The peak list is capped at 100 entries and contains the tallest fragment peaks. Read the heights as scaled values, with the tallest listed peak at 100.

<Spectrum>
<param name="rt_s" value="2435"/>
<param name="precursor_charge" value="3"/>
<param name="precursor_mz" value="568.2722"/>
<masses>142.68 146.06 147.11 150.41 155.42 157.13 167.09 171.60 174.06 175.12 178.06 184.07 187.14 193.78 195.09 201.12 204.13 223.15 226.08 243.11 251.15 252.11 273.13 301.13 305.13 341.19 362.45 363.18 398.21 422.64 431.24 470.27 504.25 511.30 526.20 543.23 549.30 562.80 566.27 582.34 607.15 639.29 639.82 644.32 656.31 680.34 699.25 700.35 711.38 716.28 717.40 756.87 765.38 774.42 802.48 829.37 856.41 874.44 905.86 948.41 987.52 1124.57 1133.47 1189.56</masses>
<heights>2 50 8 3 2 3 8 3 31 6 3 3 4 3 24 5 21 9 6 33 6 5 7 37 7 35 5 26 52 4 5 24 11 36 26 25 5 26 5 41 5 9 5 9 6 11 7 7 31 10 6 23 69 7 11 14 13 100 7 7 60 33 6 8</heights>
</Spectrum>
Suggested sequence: [Acetyl]-MNQYHIYEAIGHGK
Certainty: confident
Elemental formula: C76H111N21O22S; Monoisotopic mass: 1701.7933 Da; Error: +0.8 ppm; Intensity explained: 75%; Bonds covered: 12 of 13; Observed mass: 1701.795 Da; Order taken from the database: N2-Q3
Peak labels:
146.06: a1
147.11: y1
167.09: internal-GH-CO
174.06: b1
195.09: internal-GH
204.13: y2
223.15: internal-HI-CO
243.11: internal-NQ
251.15: internal-HI
252.11: internal-GHG
273.13: internal-YH-CO
301.13: internal-YH
341.19: y3
398.21: y4
511.30: y5
543.23: internal-NQYH
562.80: y10++
582.34: y6
644.32: y11++
699.25: b5-NH3
711.38: y7
716.28: b5
756.87: y13-NH3++
765.38: y13++
829.37: b6
874.44: y8
987.52: y9
1124.57: y10

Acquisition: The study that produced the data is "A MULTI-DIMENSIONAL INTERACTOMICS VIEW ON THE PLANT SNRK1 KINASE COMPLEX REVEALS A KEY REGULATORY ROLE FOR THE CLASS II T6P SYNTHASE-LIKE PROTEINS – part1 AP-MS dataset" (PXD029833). The specimen is from Arabidopsis thaliana. The sample was digested using trypsin.